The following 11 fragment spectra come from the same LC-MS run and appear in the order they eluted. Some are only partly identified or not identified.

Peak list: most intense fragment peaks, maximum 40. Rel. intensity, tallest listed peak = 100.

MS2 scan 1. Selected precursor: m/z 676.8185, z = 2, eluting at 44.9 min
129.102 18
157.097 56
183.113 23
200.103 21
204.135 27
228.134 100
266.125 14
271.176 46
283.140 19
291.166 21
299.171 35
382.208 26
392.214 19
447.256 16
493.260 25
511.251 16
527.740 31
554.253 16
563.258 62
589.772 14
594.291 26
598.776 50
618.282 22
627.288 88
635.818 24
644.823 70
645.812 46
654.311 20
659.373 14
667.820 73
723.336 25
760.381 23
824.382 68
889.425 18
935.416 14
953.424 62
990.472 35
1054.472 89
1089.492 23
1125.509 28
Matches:
#1 VGAATETEM(+15.99)K(+57.02)DK [outside chance, 25%]
#2 VGAATETEM(+15.99)KDK(+57.02) [outside chance, 10%]
#3 VGAATETEM(+15.99)KD(+57.02)K [outside chance, 5%]
#4 other [uncertain, 60%]
Positional isomers that this scan does not fully resolve.
Annotation (top candidate): 447.256 y3 | 594.291 y4 | 723.336 y5 | 824.382 y6 | 953.424 y7 | 1054.472 y8 | 527.740 y8++ | 1125.509 y9 | 563.258 y9++ | 598.776 y10++ | 627.288 y11++ | 157.097 b2 | 228.134 b3 | 299.171 b4 | 760.381 y6-CH4SO | 889.425 y7-CH4SO | 935.416 y7-H2O | 990.472 y8-CH4SO | 554.253 y9-H2O++ | 589.772 y10-H2O++ | 618.282 y11-H2O++ | 382.208 b5-H2O | 511.251 b6-H2O | 129.102 a2 | 271.176 a4 | 644.823 prec-CH4SO++ | 667.820 prec-H2O++ | 200.103 GAA internal

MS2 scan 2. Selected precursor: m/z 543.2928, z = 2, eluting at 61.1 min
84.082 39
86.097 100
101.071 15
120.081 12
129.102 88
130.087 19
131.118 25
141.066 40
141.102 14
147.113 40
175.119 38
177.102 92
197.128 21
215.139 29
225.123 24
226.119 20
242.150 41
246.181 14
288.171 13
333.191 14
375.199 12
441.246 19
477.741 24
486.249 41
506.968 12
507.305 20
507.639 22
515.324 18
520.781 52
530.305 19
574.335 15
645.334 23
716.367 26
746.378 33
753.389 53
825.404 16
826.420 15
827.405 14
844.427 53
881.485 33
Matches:
#1 LQQAN(+0.98)LQNR [probable, 85%]
#2 LQQANLQN(+0.98)R [outside chance, 5%]
Positional isomers that this scan does not fully resolve.
Chemical formula: C44H76N16O16
Calculated monoisotopic mass: 1084.5625 Da
Share of listed intensity explained: 30%
Annotation (top candidate): 175.119 y1 | 530.305 y4 | 645.334 y5 | 716.367 y6 | 844.427 y7 | 242.150 b2 | 441.246 b4 | 827.405 y7-NH3 | 225.123 b2-NH3 | 86.097 imm L/I | 101.071 imm Q

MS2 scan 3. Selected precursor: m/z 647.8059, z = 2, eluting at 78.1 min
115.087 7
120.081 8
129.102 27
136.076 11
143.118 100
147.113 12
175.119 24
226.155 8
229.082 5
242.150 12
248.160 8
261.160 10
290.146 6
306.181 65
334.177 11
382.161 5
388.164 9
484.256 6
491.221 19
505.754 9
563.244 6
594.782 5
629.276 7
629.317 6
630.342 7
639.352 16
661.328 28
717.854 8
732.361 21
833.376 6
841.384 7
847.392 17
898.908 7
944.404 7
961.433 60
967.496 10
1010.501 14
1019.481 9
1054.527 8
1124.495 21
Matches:
#1 (+57.02)-LYNDAGISNDR [favoured, 80%]
#2 other [outside chance, 20%]
Annotation: 175.119 y1 | 290.146 y2 | 491.221 y4 | 661.328 y6 | 732.361 y7 | 847.392 y8 | 961.433 y9 | 1124.495 y10 | 334.177 b2 | 563.244 b4 | 944.404 y9-NH3 | 143.118 a1 | 306.181 a2 | 242.150 AGI internal | 136.076 imm Y

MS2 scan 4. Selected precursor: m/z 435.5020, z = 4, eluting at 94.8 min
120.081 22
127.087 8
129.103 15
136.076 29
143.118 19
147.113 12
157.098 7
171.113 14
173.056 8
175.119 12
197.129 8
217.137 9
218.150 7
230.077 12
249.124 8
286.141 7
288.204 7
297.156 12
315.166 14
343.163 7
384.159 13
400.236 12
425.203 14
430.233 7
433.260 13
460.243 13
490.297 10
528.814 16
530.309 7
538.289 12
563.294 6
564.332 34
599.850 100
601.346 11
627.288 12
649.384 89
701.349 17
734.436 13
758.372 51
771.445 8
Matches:
#1 VGDGLVAAH(+57.02)IIARPHR [outside chance, 20%]
#2 VGDGLVAAHIIARPH(+57.02)R [outside chance, 20%]
#3 other [uncertain, 60%]
Positional isomers that this scan does not fully resolve.
Annotation (top candidate): 175.119 y1 | 528.814 y8++ | 564.332 y9++ | 599.850 y10++ | 400.236 y10+++ | 649.384 y11++ | 433.260 y11+++ | 734.436 y13++ | 157.098 b2 | 129.103 a2 | 143.118 GL-CO internal | 171.113 GL internal | 173.056 GD internal | 230.077 GDG internal | 286.141 DGL internal | 343.163 GDGL internal

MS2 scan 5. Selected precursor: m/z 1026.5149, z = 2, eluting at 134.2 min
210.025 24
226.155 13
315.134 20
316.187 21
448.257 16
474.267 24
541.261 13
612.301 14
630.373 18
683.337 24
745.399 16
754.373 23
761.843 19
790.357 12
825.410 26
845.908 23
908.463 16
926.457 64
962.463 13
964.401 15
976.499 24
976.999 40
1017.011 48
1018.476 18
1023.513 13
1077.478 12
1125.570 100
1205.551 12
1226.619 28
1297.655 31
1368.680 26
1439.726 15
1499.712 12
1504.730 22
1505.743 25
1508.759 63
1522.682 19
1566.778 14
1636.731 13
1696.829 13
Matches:
#1 KPEGEAAAATPPADDLVWGR with an M+1 precursor [secure, 98%]
Chemical formula: C90H139N25O30
Calculated monoisotopic mass: 2050.0120 Da
Share of listed intensity explained: 51%
Annotation: 630.373 y5 | 745.399 y6 | 1125.570 y10 | 1226.619 y11 | 1297.655 y12 | 1368.680 y13 | 1439.726 y14 | 1696.829 y17 | 226.155 b2 | 541.261 b5 | 612.301 b6 | 683.337 b7 | 754.373 b8 | 825.410 b9 | 926.457 b10 | 1023.513 b11 | 1017.011 prec-H2O++

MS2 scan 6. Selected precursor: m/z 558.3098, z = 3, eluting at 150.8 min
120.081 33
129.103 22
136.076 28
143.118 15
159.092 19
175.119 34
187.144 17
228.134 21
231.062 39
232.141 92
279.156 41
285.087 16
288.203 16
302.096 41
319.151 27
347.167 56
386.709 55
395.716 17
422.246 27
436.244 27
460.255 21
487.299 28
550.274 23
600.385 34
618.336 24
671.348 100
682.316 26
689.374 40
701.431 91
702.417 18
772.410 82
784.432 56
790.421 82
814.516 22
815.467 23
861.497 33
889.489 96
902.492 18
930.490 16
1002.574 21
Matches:
#1 RGVFTGATVLNPLN(+0.98)GR [secure, 99%]
Chemical formula: C73H121N23O22
Calculated monoisotopic mass: 1671.9057 Da
Share of listed intensity explained: 62%
Annotation: 175.119 y1 | 232.141 y2 | 347.167 y3 | 460.255 y4 | 279.156 y5++ | 671.348 y6 | 784.432 y7 | 618.336 b6 | 689.374 b7 | 790.421 b8 | 395.716 b8++ | 889.489 b9 | 1002.574 b10 | 772.410 b8-H2O | 386.709 b8-H2O++ | 436.244 b9-H2O++ | 861.497 a9 | 228.134 LN internal | 120.081 imm F

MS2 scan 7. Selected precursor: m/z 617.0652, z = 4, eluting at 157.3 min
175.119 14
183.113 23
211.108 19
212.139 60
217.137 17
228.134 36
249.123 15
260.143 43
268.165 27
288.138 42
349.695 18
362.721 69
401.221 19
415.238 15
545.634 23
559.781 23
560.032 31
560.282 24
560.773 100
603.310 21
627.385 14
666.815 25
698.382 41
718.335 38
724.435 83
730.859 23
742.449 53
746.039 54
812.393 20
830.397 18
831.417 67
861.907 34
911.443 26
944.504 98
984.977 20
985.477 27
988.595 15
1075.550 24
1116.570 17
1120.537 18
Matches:
#1 INPGLFVFDKPDPNRQEFSDK with an M+2 precursor [probable, 90%]
Chemical formula: C112H167N29O34
Calculated monoisotopic mass: 2462.2230 Da
Share of listed intensity explained: 36%
Annotation: 1120.537 y9 | 560.773 y9++ | 666.815 y11++ | 730.859 y12++ | 861.907 y14++ | 911.443 y15++ | 984.977 y16++ | 746.039 y19+++ | 559.781 y19++++ | 228.134 b2 | 211.108 b2-NH3 | 268.165 PGL internal | 560.032 y19++++ isotope | 560.282 y19++++ 2nd isotope | 985.477 y16++ isotope

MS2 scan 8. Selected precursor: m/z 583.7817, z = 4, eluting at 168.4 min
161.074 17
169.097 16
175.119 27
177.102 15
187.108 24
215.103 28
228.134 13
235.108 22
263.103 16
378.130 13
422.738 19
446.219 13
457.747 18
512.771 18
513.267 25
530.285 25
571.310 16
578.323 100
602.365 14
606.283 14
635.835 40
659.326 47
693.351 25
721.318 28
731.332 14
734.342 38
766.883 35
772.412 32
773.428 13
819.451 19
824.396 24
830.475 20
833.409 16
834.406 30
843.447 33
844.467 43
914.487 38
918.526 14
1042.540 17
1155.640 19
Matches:
#1 GMTRPGMNESEVQAAIEAHFR with an M+1 precursor [secure, 98%]
Chemical formula: C97H155N31O32S2
Calculated monoisotopic mass: 2330.0896 Da
Share of listed intensity explained: 40%
Annotation: 175.119 y1 | 530.285 y4 | 659.326 y5 | 772.412 y6 | 843.447 y7 | 914.487 y8 | 457.747 y8++ | 1042.540 y9 | 571.310 y10++ | 635.835 y11++ | 446.219 b4 | 731.332 b7 | 512.771 y9-H2O++ | 215.103 b4-NH3++ | 161.074 a2 | 228.134 VQ internal

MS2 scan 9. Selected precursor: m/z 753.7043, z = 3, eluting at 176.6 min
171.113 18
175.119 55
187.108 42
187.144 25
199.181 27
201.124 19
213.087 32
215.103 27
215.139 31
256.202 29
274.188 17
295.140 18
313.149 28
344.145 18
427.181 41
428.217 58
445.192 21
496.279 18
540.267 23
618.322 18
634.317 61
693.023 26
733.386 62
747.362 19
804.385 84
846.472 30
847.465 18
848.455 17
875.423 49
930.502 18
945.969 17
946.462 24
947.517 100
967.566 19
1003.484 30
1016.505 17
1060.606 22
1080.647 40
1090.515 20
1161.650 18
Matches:
#1 ETPDIAVLAEESGAAGEQDSLR with an M+1 precursor [probable, 90%]
Chemical formula: C93H152N26O39
Calculated monoisotopic mass: 2257.0710 Da
Share of listed intensity explained: 28%
Annotation: 175.119 y1 | 618.322 y5 | 747.362 y6 | 804.385 y7 | 875.423 y8 | 946.462 y9 | 1003.484 y10 | 1090.515 y11 | 213.087 b2-H2O | 496.279 PDIAV internal

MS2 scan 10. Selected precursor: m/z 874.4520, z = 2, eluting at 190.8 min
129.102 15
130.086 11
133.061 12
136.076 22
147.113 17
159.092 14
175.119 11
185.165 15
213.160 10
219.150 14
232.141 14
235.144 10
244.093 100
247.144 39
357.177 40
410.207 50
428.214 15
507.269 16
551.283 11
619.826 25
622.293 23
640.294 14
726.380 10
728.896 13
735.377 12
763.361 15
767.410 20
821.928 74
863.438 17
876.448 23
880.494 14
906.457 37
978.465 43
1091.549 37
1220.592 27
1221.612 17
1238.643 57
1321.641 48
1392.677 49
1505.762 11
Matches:
#1 VFYVPFDKLSEQFK with an M+1 precursor [favoured, 65%]
#2 other [outside chance, 35%]
Annotation: 147.113 y1 | 551.283 y4 | 1238.643 y10 | 619.826 y10++ | 247.144 b2 | 410.207 b3 | 129.102 y1-H2O | 130.086 y1-NH3 | 1221.612 y10-NH3 | 219.150 a2 | 136.076 imm Y

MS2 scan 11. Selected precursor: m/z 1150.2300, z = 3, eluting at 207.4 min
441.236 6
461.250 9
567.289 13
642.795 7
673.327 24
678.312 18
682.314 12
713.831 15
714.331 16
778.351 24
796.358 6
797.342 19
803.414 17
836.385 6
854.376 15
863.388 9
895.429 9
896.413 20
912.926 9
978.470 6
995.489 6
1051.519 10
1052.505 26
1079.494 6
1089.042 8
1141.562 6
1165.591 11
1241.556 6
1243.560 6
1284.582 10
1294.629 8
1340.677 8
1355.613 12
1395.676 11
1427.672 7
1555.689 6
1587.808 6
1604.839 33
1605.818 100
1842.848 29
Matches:
#1 AEC(+57.02)RPQWDQLAAESTVPITELGVVN(+0.98)DGSTFR with an M+1 precursor [probable, 90%]
Chemical formula: C148H231N41O52S
Calculated monoisotopic mass: 3446.6412 Da
Share of listed intensity explained: 71%
Annotation: 567.289 y5 | 682.314 y6 | 797.342 y7 | 896.413 y8 | 995.489 y9 | 1052.505 y10 | 1165.591 y11 | 1294.629 y12 | 1395.676 y13 | 1605.818 y15 | 803.414 y15++ | 1284.582 b10 | 642.795 b10++ | 1355.613 b11 | 678.312 b11++ | 713.831 b12++ | 1555.689 b13 | 778.351 b13++ | 1842.848 b16 | 1587.808 y15-H2O | 863.388 b15-H2O++ | 912.926 b16-H2O++ | 441.236 PITE internal | 714.331 b12++ isotope

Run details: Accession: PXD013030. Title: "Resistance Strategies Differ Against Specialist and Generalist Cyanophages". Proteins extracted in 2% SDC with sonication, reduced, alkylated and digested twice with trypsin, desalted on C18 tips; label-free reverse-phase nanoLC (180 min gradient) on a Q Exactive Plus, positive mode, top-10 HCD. The sample: organism: Synechococcus; treatment: cyanophage infection. The protease here was trypsin. The method of fragmentation was HCD.